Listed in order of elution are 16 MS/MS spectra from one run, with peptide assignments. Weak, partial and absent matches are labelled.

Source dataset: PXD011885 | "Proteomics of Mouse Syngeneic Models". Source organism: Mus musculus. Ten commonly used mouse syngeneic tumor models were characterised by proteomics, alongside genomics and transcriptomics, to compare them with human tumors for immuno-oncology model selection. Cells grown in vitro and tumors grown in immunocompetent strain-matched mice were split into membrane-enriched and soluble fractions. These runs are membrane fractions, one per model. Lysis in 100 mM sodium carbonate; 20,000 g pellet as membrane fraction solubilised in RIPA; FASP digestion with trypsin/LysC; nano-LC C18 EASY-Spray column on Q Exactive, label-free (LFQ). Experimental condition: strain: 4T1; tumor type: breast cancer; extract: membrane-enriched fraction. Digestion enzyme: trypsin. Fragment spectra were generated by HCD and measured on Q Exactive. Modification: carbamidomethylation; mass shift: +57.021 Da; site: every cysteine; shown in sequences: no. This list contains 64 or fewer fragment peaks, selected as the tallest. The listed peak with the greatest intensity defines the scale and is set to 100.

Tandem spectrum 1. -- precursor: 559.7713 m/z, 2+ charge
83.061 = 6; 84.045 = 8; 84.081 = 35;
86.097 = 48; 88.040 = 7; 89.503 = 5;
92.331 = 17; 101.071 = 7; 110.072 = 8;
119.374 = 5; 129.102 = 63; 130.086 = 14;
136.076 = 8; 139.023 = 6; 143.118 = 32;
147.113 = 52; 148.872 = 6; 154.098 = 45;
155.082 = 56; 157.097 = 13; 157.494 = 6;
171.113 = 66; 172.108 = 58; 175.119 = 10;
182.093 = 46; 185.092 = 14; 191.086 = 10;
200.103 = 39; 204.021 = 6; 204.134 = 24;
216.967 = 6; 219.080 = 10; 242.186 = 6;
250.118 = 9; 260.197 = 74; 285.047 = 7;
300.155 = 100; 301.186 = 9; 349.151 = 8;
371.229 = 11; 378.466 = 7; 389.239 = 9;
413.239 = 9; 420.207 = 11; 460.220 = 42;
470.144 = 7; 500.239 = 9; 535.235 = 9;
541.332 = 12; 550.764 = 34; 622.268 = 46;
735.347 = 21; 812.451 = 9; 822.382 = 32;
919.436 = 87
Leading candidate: QAPSISDSEGK, near certain
Modified residues: none
Matched intensity: 55%
Cleavages seen: 8 of 10
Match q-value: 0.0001
Source protein: Ribosomal RNA-processing protein 8 (Rrp8, Q9DB85)
Species: Mus musculus
Fragment matches: 147.113 (y(1)), 204.134 (y(2)), 420.207 (y(4)), 535.235 (y(5)), 622.268 (y(6)), 735.347 (y(7)), 822.382 (y(8)), 919.436 (y(9)), 460.220 (y(9)(2+)), 200.103 (b(2)), 129.102 (y(1)-H2O), 130.086 (y(1)-NH3), 182.093 (b(2)-H2O), 101.071 (a(1)), 172.108 (a(2)), 550.764 (prec-H2O(2+)), 157.097 (int. PS-CO), 185.092 (int. PS), 500.239 (int. PSISD), 84.045 (imm E-H2O), 84.081 (imm K-NH3), 86.097 (imm L/I), 88.040 (imm D)

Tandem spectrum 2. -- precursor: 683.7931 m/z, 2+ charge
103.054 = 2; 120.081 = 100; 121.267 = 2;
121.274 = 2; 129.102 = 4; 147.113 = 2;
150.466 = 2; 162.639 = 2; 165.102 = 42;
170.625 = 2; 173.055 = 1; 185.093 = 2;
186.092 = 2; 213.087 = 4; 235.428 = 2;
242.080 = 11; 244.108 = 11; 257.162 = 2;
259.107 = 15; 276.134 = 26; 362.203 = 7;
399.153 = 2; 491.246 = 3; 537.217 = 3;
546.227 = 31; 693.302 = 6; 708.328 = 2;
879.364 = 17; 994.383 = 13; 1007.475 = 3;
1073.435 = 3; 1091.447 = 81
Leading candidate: FQPDGESDESGAK, near certain
Modified residues: none
Matched intensity: 80%
Cleavages seen: 7 of 12
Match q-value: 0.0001
Source protein: Pumilio homolog 3 (Pum3, Q8BKS9)
Species: Mus musculus
Fragment matches: 147.113 (y(1)), 362.203 (y(4)), 491.246 (y(5)), 693.302 (y(7)), 879.364 (y(9)), 994.383 (y(10)), 1091.447 (y(11)), 546.227 (y(11)(2+)), 276.134 (b(2)), 129.102 (y(1)-H2O), 257.162 (y(3)-H2O), 1073.435 (y(11)-H2O), 537.217 (y(11)-H2O(2+)), 259.107 (b(2)-NH3), 173.055 (int. DG), 185.093 (int. PD-CO), 213.087 (int. PD), 399.153 (int. PDGE), 120.081 (imm F)

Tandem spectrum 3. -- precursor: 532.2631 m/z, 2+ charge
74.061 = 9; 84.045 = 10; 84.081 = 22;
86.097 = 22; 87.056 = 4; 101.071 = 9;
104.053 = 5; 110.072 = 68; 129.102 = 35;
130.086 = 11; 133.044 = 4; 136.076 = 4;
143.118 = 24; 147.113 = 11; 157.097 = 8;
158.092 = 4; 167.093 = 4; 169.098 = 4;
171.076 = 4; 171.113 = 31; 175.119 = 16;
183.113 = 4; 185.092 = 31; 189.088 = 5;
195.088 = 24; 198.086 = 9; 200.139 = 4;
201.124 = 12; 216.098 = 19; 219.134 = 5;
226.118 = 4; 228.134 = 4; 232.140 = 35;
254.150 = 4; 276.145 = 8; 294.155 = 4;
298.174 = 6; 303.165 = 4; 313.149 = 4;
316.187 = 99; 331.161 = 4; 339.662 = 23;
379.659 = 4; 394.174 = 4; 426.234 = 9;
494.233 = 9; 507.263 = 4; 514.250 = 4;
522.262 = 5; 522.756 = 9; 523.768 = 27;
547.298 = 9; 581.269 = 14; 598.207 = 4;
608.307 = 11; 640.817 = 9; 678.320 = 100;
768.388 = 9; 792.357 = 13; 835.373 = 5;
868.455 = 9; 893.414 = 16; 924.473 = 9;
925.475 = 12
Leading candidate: VATNPSFDGR, near certain
Modified residues: none
Matched intensity: 33%
Cleavages seen: 7 of 9
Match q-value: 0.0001
Source protein: Atlastin-2 (Atl2, Q6PA06)
Species: Mus musculus
Fragment matches: 175.119 (y(1)), 232.140 (y(2)), 494.233 (y(4)), 581.269 (y(5)), 678.320 (y(6)), 339.662 (y(6)(2+)), 792.357 (y(7)), 893.414 (y(8)), 171.113 (b(2)), 158.092 (y(1)-NH3), 254.150 (b(3)-H2O), 143.118 (a(2)), 313.149 (int. TNP), 74.061 (imm T), 87.056 (imm N)

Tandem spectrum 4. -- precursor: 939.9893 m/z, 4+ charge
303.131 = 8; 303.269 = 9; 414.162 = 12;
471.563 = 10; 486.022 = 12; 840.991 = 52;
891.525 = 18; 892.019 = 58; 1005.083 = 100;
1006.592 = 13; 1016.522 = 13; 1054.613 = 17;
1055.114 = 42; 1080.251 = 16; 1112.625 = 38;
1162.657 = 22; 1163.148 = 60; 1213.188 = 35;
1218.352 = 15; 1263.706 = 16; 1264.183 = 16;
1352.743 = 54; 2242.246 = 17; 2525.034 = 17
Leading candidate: GSASESPSASVAEATTTDVQVTPTALLQLDREQIRK, very likely
Modified residues: none
Matched intensity: 59%
Cleavages seen: 9 of 35
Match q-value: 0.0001
Source protein: Ribosomal L1 domain-containing protein 1 (Rsl1d1, Q8BVY0)
Species: Mus musculus
Fragment matches: 840.991 (y(14)(2+)), 891.525 (y(15)(2+)), 1005.083 (y(17)(2+)), 1054.613 (y(18)(2+)), 1162.657 (y(20)(2+)), 1213.188 (y(21)(2+)), 1263.706 (y(22)(2+)), 1080.251 (y(30)(3+)), 303.131 (b(4)), 414.162 (b(5)-H2O), 1055.114 (y(18)(2+) M+1), 1163.148 (y(20)(2+) M+1)

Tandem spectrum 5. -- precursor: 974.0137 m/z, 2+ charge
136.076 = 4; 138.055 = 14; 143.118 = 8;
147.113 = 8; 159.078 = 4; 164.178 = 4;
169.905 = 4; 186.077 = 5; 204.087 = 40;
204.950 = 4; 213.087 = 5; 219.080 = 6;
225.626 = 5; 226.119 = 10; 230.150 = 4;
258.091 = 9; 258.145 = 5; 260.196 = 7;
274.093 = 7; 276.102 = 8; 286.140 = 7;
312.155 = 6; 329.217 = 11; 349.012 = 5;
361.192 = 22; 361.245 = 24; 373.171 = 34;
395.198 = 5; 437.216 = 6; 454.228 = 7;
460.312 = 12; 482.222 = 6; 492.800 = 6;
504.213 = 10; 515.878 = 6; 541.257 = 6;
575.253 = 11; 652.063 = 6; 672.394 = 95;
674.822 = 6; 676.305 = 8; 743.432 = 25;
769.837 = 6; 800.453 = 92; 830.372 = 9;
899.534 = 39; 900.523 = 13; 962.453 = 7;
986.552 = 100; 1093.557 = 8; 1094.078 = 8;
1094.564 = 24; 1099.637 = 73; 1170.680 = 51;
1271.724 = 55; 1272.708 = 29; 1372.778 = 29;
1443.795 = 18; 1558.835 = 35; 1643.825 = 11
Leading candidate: MSGIDATTALSVGAPDVTLK, near certain
Modified residues: none
Matched intensity: 66%
Cleavages seen: 16 of 19
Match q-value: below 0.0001
Source protein: AHNAK nucleoprotein (Ahnak, E9Q616)
Species: Mus musculus
Fragment matches: 147.113 (y(1)), 260.196 (y(2)), 361.245 (y(3)), 460.312 (y(4)), 672.394 (y(6)), 743.432 (y(7)), 800.453 (y(8)), 986.552 (y(10)), 1099.637 (y(11)), 1170.680 (y(12)), 1271.724 (y(13)), 1372.778 (y(14)), 1558.835 (y(16)), 219.080 (b(2)), 276.102 (b(3)), 504.213 (b(5)), 575.253 (b(6)), 258.091 (b(3)-H2O), 830.372 (b(9)-H2O), 213.087 (int. PD), 226.119 (int. GAP), 258.145 (int. SGI), 286.140 (int. GID), 312.155 (int. PDV), 373.171 (int. SGID)

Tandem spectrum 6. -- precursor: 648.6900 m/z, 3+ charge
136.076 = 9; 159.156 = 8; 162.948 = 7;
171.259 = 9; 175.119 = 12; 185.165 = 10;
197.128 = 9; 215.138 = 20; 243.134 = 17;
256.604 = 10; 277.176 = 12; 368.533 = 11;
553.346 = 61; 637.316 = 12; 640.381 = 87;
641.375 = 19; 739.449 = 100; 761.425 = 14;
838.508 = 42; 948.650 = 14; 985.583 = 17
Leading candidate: ELVSDLSSQFVVSPPALR, very likely
Modified residues: none
Matched intensity: 74%
Cleavages seen: 7 of 17
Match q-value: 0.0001
Source protein: Protein ELYS (Ahctf1, Q8CJF7)
Species: Mus musculus
Fragment matches: 175.119 (y(1)), 553.346 (y(5)), 277.176 (y(5)(2+)), 640.381 (y(6)), 739.449 (y(7)), 838.508 (y(8)), 985.583 (y(9)), 243.134 (b(2)), 215.138 (a(2))

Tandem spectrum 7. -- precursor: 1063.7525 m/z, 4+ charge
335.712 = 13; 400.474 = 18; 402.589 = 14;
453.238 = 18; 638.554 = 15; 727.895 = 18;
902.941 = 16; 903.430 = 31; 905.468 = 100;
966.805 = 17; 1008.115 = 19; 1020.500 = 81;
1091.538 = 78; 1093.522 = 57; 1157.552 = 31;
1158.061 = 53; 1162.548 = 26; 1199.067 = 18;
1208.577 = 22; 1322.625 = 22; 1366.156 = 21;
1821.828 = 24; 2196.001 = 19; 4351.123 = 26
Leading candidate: GGELPLRPDFFGPSQEHSAYQTIDSSSDAAADPFASLENK, toss-up
Fragment matches: 905.468 (y(8)), 453.238 (y(8)(2+)), 1020.500 (y(9)), 1091.538 (y(10)), 1093.522 (b(20)(2+)), 1157.552 (b(21)(2+)), 1199.067 (b(22)-H2O(2+)), 1158.061 (b(21)(2+) M+1)

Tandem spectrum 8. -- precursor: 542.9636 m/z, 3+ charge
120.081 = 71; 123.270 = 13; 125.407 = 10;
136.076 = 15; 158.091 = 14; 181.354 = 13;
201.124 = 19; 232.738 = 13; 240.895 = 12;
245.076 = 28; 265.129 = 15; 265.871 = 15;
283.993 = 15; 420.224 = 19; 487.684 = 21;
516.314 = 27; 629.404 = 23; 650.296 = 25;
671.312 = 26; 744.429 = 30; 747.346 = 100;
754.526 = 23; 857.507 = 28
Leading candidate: QAEENVVIDILEVR, very likely
Modified residues: none
Matched intensity: 26%
Cleavages seen: 5 of 13
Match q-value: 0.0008
Source protein: VPS10 domain-containing receptor SorCS2 (Sorcs2, Q9EPR5)
Species: Mus musculus
Fragment matches: 516.314 (y(4)), 629.404 (y(5)), 744.429 (y(6)), 857.507 (y(7)), 671.312 (b(6)), 158.091 (y(1)-NH3)

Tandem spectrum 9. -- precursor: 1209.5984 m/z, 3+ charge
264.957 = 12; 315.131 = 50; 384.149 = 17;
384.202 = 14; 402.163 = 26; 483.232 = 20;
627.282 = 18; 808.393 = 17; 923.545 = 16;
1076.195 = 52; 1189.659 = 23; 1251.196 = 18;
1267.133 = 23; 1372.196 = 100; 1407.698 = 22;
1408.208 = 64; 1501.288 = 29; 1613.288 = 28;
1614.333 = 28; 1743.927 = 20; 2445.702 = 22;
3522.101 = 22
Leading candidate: (ac)-SQGSPGAWAPLDPTSGSSASPNPFVHELHLSGLQR, very likely
Modified residues: acetylation on the N-terminus
Matched intensity: 66%
Cleavages seen: 9 of 34
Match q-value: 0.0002
Source protein: Lysophospholipid acyltransferase LPCAT4 (Lpcat4, Q6NVG1)
Species: Mus musculus
Fragment matches: 923.545 (y(8)), 1189.659 (y(10)), 1743.927 (y(15)), 1267.133 (y(24)(2+)), 1372.196 (y(26)(2+)), 1407.698 (y(27)(2+)), 1613.288 (y(31)(2+)), 315.131 (b(3)), 402.163 (b(4)), 627.282 (b(7)), 384.149 (b(4)-H2O), 384.202 (int. FVH), 1408.208 (y(27)(2+) M+1)

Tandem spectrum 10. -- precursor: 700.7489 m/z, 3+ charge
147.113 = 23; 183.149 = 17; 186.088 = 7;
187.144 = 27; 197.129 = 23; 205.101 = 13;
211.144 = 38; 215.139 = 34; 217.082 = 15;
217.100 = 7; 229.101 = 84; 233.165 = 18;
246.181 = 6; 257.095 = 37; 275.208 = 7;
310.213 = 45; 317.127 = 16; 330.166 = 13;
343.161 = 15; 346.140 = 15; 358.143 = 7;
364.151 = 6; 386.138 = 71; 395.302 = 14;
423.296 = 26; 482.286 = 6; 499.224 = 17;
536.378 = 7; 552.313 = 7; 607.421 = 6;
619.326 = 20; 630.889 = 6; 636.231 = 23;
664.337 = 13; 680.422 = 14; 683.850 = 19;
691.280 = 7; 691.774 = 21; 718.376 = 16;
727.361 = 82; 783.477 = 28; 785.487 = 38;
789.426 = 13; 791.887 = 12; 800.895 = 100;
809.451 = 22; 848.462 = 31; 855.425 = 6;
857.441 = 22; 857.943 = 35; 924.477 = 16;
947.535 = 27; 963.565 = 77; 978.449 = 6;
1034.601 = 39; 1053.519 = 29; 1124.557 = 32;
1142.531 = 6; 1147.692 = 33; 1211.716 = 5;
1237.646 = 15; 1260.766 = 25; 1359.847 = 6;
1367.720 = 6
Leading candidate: LTMGQPLVILAPHAVEALVK, very likely
Modified residues: none
Matched intensity: 31%
Cleavages seen: 9 of 19
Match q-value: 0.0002
Fragment matches: 147.113 (y(1)), 246.181 (y(2)), 963.565 (y(9)), 482.286 (y(9)(2+)), 1034.601 (y(10)), 1147.692 (y(11)), 1260.766 (y(12)), 630.889 (y(12)(2+)), 1359.847 (y(13)), 680.422 (y(13)(2+)), 785.487 (y(15)(2+)), 215.139 (b(2)), 197.129 (b(2)-H2O), 187.144 (a(2)), 310.213 (int. PLV), 317.127 (int. MGQ), 423.296 (int. PLVI), 536.378 (int. PLVIL), 607.421 (int. PLVILA)

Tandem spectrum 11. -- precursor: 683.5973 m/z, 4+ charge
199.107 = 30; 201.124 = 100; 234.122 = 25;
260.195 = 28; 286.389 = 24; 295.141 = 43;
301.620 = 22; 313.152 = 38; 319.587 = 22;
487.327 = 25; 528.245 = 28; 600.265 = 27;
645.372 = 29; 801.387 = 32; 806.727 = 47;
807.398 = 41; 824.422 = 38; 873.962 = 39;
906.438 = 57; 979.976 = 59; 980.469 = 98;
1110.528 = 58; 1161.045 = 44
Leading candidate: LSIPTNFFDDESHFHCALILNLK, very likely
Modified residues: only the fixed ones
Matched intensity: 66%
Cleavages seen: 8 of 22
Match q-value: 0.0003
Source protein: Lymphocyte antigen 75 (Ly75, Q60767)
Species: Mus musculus
Fragment matches: 260.195 (y(2)), 487.327 (y(4)), 906.438 (y(15)(2+)), 979.976 (y(16)(2+)), 1110.528 (y(18)(2+)), 1161.045 (y(19)(2+)), 806.727 (y(20)(3+)), 201.124 (b(2)), 199.107 (int. PT), 295.141 (int. PTN-H2O), 313.152 (int. PTN), 980.469 (y(16)(2+) M+1)

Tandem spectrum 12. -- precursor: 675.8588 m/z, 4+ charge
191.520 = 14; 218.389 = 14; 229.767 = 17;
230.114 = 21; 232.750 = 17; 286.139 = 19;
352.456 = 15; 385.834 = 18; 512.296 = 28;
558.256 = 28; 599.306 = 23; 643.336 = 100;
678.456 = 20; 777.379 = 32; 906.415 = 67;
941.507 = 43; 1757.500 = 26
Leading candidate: RVQQMIGQIDGLITQLETTQQDGK, toss-up
Fragment matches: 777.379 (y(7)), 906.415 (y(8)), 512.296 (b(4)), 643.336 (b(5)), 941.507 (b(8)), 558.256 (y(5)-NH3), 230.114 (int. TQ), 286.139 (int. IDG)

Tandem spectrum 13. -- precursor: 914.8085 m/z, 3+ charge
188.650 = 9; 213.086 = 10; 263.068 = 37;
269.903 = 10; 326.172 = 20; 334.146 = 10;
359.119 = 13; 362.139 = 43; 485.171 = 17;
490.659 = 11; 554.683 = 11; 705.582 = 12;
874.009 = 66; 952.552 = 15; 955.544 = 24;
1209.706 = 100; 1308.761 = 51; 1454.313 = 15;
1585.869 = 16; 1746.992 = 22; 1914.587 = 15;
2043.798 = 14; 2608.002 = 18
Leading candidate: M(ox)DVDENLYPDLLVGSLSDHIVLLR, very likely
Modified residues: oxidation on M1
Matched intensity: 74%
Cleavages seen: 7 of 23
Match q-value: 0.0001
Source protein: Integrin alpha-3 (Itga3, Q62470)
Species: Mus musculus
Fragment matches: 952.552 (y(8)), 1209.706 (y(11)), 1308.761 (y(12)), 1746.992 (y(16)), 874.009 (y(16)(2+)), 955.544 (y(17)(2+)), 263.068 (b(2)), 362.139 (b(3)), 334.146 (a(3)), 213.086 (int. PD), 326.172 (int. PDL), 359.119 (int. DEN)

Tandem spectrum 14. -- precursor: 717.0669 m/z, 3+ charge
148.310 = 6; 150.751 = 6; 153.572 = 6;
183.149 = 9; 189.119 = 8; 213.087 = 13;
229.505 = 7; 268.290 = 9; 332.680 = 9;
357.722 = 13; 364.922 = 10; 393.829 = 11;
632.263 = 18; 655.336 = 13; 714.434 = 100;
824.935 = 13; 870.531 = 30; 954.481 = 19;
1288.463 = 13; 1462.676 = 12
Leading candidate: LPSEDLLWPDIGVPIMVVR, toss-up
Fragment matches: 714.434 (y(6)), 357.722 (y(6)(2+)), 870.531 (y(8)), 655.336 (b(6)), 954.481 (b(8)), 183.149 (a(2)), 213.087 (int. PD)

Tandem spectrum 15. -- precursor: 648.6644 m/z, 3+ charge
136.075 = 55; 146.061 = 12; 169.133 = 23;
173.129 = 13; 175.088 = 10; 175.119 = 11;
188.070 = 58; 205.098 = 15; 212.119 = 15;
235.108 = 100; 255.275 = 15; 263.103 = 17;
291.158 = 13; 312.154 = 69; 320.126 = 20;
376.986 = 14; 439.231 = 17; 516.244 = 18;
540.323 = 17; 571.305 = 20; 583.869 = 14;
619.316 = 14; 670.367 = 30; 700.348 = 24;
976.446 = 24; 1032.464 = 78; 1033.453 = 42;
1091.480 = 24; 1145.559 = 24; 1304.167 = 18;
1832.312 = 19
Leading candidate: RLWDVSCDLLGLPVDW, very likely
Modified residues: only the fixed ones
Matched intensity: 33%
Cleavages seen: 7 of 15
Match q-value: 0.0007
Fragment matches: 205.098 (y(1)), 320.126 (y(2)), 516.244 (y(4)), 571.305 (b(4)), 670.367 (b(5)), 1032.464 (b(8)), 1145.559 (b(9)), 312.154 (int. PVD)

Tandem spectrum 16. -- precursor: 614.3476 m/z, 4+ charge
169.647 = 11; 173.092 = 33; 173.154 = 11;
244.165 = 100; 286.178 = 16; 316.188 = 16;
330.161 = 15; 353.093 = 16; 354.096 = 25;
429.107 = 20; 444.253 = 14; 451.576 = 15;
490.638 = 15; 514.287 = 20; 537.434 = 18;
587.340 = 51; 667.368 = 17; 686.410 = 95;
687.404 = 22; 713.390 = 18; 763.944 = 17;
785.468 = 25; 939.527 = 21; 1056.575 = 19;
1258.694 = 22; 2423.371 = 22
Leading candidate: TALLDAAGVASLLTTAEAVVTEIPK, very likely
Modified residues: none
Matched intensity: 62%
Cleavages seen: 10 of 24
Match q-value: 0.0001
Source protein: 60 kDa heat shock protein, mitochondrial (Hspd1, P63038)
Species: Mus musculus
Fragment matches: 244.165 (y(2)), 587.340 (y(5)), 686.410 (y(6)), 785.468 (y(7)), 1056.575 (y(10)), 1258.694 (y(12)), 173.092 (b(2)), 286.178 (b(3)), 514.287 (b(5)), 713.390 (b(8)), 316.188 (int. LTT)